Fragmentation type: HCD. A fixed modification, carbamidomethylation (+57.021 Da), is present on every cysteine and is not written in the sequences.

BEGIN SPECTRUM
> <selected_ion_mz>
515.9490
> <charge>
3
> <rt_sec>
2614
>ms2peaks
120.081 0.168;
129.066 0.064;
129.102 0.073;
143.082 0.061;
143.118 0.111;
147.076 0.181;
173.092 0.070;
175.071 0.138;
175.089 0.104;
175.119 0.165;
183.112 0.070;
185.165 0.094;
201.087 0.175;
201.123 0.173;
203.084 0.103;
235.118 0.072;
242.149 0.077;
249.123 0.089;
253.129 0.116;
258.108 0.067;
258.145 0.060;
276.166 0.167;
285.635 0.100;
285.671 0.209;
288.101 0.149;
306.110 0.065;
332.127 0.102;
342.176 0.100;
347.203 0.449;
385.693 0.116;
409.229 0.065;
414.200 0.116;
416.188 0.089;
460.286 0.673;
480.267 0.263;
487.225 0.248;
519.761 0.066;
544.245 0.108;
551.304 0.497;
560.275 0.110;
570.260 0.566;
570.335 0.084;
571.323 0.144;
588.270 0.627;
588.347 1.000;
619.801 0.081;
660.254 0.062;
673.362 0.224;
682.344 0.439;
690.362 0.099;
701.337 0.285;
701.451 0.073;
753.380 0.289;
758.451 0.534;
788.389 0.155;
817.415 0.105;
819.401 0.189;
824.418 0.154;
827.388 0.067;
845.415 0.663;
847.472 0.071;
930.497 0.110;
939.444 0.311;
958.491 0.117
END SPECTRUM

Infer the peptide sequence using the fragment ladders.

The precursor appears at m/z 515.9490 with charge 3+; its neutral mass is 1544.825 Da.

y ladder as read from the C-terminus, with water plus a proton (19.018) as the base:
y1 175.119: +156.101 = R
y2 276.166: +101.047 = T
y3 347.203: +71.037 = A
y4 460.286: +113.083 = L/I
y5 588.347: +128.061 = Q
y7 758.451: +170.104 = a gap, perhaps A + V, or G + L/I
From the end of the y ladder to the whole peptide (MH+): 787.38 = residues left unassigned

Reading from the N-terminal end, the b series starts at a proton (1.007):
b ion 416.188: +415.181 = residues left unassigned
b ion 487.225: +71.037 = A
b ion 588.270: +101.045 = T
b ion 788.389: +200.119 = a gap, perhaps L/I + S, or T + V
b ion 845.415: +57.026 = G
b ion 958.491: +113.076 = L/I

Putting the steps together: [415.181 Da]AT[200.119 Da]GLQLATR. This is not a full sequence. Any L could be I.

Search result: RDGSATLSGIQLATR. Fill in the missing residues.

Gap 415.181 -> RDGS (415.182)
Gap 200.119 -> LS (200.116)
Its calculated mass is 1544.827 Da, and the precursor gives 1544.825.

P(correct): 99%
Explained peaks:
AT internal 173.092
y1 175.119
LS-H2O internal 183.112
LS internal 201.123
IQ internal 242.149
LSG internal 258.145
y2 276.166
b6-H2O²⁺ 285.635
y5-H2O²⁺ 285.671
b7-H2O²⁺ 342.176
y3 347.203
b8-H2O²⁺ 385.693
b9-H2O²⁺ 414.200
b4 416.188
y4 460.286
b5 487.225
a6 560.275
b6-H2O 570.260
y5-H2O 570.335
y5-NH3 571.323
b6 588.270
y5 588.347
y7 758.451
b8 788.389
a9 817.415
b9 845.415
a10 930.497
b10 958.491